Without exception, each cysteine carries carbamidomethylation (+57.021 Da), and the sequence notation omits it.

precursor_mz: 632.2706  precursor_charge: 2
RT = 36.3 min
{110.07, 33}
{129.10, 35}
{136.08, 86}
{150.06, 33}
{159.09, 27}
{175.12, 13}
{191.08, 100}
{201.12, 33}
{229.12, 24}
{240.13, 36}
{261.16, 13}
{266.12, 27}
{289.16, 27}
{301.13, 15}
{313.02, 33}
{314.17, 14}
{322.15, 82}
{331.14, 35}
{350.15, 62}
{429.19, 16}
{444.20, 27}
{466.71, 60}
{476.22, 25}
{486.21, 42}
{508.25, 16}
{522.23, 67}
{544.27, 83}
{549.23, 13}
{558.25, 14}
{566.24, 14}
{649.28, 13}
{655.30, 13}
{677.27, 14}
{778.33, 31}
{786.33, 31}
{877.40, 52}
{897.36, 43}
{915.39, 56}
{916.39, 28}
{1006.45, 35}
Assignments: y1+ = 150.06, y4+ = 486.21, y5+ = 649.28, y6+ = 786.33, b2+ = 350.15, b5+ = 778.33, b6+ = 915.39, b7++ = 522.23, y3-H2O+ = 331.14, b8-NH3++ = 549.23, a2+ = 322.15, internal-QH = 266.12, internal-HY = 301.13, internal-QHY = 429.19, internal-QHYH = 566.24, Imm-H = 110.07, Imm-Y = 136.08, Imm-W = 159.09
Assignment: YWQHYHQAM, 99%
Modified residues: none | Monoisotopic mass: 1262.5291 Da | Precursor mass error: -1.9 ppm | Residues the ladder does not order: Y1-W2

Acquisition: Sampled organism(s): Homo sapiens. Tandem mass spectra were obtained by HCD.